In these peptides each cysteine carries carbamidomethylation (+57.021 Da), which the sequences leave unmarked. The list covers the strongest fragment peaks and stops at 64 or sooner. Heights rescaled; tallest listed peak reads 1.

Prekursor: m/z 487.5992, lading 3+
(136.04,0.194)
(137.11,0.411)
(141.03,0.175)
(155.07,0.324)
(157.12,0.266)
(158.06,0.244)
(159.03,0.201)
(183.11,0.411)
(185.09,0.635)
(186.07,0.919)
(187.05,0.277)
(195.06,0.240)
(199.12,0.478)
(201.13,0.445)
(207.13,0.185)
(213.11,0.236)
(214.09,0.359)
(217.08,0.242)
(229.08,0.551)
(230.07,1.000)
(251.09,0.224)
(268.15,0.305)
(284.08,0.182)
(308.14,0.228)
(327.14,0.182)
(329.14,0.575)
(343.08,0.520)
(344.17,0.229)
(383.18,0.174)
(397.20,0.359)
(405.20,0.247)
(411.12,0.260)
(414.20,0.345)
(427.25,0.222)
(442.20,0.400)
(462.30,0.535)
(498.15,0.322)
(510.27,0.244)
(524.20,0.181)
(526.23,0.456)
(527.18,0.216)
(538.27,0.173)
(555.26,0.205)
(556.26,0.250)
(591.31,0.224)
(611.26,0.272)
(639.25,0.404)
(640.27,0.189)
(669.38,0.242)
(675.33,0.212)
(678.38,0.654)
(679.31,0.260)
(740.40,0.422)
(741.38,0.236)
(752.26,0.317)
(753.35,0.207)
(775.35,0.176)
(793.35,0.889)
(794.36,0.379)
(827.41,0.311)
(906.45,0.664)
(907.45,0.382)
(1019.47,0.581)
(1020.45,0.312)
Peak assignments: 155.07 [y1 +K(+8.01)], 268.15 [y2 +I], 405.20 [y3 +H], 462.30 [y4 +G], 591.31 [y5 +E], 678.38 [y6 +S], 793.35 [y7 +D], 397.20 [y7²⁺], 906.45 [y8 +L], 1019.47 [y9 +L], 510.27 [y9²⁺], 229.08 [b2 +LD], 343.08 [b3 +N], 442.20 [b4 +V], 555.26 [b5 +L], 137.11 [y1-H2O], 775.35 [y7-H2O], 538.27 [b5-NH3], 383.18 [b7-H2O²⁺], 201.13 [a2], 679.31 [y6 M+1], 794.36 [y7 M+1], 907.45 [y8 M+1], 1020.45 [y9 M+1]
Rank 1: LDNVLLDSEGHIK(+8.01), high, 99%
Chemical formula: C57[13C]6H105N15[15N]2O22; Calculated monoisotopic mass: 1459.7762 Da; Mass error: -0.3 ppm; Explained intensity: 42%; Bond coverage: 11 of 12; From protein: Protein kinase C iota type (PRKCI, P41743); Position in protein: 381-393; Species: Homo sapiens; Neutral mass: 1459.776 Da; Order not shown by the fragments: L1-D2

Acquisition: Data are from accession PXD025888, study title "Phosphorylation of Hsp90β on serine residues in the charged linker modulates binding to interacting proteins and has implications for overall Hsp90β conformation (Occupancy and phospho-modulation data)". The specimen is from Homo sapiens. Instrument for these spectra: Orbitrap Fusion. Fragment masses are of low resolution, good to about 0.5 m/z.